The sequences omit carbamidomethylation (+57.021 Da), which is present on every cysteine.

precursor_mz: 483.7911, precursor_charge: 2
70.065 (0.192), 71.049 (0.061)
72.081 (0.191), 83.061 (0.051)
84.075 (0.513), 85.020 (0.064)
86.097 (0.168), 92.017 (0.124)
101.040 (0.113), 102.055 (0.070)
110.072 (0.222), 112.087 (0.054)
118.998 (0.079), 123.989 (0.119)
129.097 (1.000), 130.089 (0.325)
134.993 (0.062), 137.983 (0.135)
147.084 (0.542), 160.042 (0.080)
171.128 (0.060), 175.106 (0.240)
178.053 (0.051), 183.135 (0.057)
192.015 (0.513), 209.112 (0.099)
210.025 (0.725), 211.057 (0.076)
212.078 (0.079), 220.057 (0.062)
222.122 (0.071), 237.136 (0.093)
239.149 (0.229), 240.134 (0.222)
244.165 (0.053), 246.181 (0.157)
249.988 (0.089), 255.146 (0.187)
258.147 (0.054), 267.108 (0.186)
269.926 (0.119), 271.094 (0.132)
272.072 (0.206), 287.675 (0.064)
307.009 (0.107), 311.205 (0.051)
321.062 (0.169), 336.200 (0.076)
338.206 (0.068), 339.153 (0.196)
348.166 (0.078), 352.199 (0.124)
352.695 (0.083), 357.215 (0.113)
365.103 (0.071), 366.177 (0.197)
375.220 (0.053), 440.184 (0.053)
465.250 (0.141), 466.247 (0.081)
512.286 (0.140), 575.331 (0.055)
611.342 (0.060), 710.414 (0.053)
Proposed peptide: QKVVHEVK [0.99]
Mass error: +1.9 ppm
Matched intensity: 25%
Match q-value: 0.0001
Precursor neutral mass: 965.568 Da
Residues the ladder does not order: Q1-K2, V7-K8
Fragment matches: [(72.08, "imm V"), (102.06, "imm E"), (110.07, "imm H"), (130.09, "y1-NH3"), (239.15, "b2-H2O"), (240.13, "b2-NH3"), (246.18, "y2"), (287.68, "b5-H2O^2+"), (336.20, "VVH internal"), (348.17, "VHE-H2O internal"), (352.20, "b6-H2O^2+"), (352.70, "b6-NH3^2+"), (357.22, "y3-H2O"), (366.18, "VHE internal"), (375.22, "y3"), (512.29, "y4"), (575.33, "b5-NH3"), (611.34, "y5"), (710.41, "y6")]

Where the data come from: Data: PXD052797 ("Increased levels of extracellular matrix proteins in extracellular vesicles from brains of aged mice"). Species of origin: Mus musculus. Conditions of this sample: strain: C57BL/6J; material: brain extracellular vesicles. Protease for the digest: trypsin. The instrument was Q Exactive HF.